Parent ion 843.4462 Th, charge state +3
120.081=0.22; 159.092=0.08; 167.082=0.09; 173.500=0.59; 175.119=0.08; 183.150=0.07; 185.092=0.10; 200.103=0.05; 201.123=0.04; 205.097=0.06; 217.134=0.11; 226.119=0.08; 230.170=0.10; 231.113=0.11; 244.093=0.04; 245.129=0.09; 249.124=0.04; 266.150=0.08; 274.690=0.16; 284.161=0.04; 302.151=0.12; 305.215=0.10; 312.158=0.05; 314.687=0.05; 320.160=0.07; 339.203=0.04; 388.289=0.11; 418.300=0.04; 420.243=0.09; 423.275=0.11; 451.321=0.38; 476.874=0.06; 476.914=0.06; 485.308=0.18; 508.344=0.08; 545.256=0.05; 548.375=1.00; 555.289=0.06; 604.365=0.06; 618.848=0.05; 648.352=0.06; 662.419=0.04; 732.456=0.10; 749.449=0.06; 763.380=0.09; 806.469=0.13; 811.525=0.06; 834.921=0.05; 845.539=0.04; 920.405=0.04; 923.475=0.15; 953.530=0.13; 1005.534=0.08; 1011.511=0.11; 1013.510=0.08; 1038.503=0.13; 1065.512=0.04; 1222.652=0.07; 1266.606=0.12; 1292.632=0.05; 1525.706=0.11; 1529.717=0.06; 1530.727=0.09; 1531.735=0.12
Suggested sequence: FTALSSESIENLPSVFGSNPK[+304.2071] - 0.99
Calculated monoisotopic mass: 2527.3131 Da; Matched intensity: 40%; Cleavages seen: 10 of 20; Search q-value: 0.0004; From protein: Golgi-specific brefeldin A-resistance guanine nucleotide exchange factor 1 (Gbf1, Q6DFZ1); Position in protein: 984-1004; Taxon: Mus musculus; Measured neutral mass: 2527.317 Da; Order not fixed by the main ion series: F1-T2, L4-E10, N11-L12, P13-V15
Fragment annotation:
- 451.321: y1
- 548.375: y2
- 274.690: y2(2+)
- 662.419: y3
- 749.449: y4
- 806.469: y5
- 953.530: y6
- 618.848: y9(2+)
- 249.124: b2
- 320.160: b3
- 1065.512: b10
- 1292.632: b12
- 231.113: b2-H2O
- 302.151: b3-H2O
- 266.150: int(PSV-H2O)
- 284.161: int(PSV)
- 120.081: imm(F)
- 305.215: tag ion

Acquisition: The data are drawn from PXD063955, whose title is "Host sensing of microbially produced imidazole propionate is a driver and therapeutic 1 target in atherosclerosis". This one is from Mus musculus. enzyme=trypsin. MS2 spectra: HCD, acquired on Orbitrap Fusion.